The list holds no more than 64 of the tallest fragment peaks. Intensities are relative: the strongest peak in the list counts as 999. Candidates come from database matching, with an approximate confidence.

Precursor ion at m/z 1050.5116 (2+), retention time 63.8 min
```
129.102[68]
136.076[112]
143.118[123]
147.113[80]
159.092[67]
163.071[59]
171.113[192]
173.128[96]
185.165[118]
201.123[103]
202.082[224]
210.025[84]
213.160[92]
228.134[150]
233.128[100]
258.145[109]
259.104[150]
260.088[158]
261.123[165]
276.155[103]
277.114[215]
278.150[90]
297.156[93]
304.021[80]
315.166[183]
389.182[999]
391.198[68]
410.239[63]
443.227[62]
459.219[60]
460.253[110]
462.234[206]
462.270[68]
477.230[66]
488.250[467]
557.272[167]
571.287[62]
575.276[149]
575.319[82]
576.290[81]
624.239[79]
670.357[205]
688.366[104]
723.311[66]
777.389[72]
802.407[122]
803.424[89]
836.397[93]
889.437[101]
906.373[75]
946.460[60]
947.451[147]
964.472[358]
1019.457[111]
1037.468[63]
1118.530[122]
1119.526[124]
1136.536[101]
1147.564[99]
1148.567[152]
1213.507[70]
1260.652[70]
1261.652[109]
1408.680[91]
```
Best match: AVIGSTYM(+15.99)LTQDEVLWEK as its M+1 isotope
How sure: 75%
Runners-up: none
Precursor neutral mass: 2099.009 Da (M+1 peak)
Assignments: 129.102 = y_1-H2O, 136.076 = immonium Y, 143.118 = a_2, 147.113 = y_1, 159.092 = immonium W, 171.113 = b_2, 258.145 = y_2-H2O, 276.155 = y_2, 410.239 = b_5-H2O, 462.234 = y_3, 575.319 = y_4, 803.424 = y_6, 836.397 = y_13^2, 1147.564 = y_9, 1148.567 = y_9 isotope, 1260.652 = y_10, 1261.652 = y_10 isotope

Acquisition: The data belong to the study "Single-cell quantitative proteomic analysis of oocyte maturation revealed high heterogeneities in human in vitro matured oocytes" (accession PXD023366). The specimen is from Homo sapiens. Sample details: material: oocyte (single cell); time: germinal vesicle stage; treatment: none (immature). Protein digestion was performed with trypsin. Recorded with HCD fragmentation (instrument: Q Exactive HF).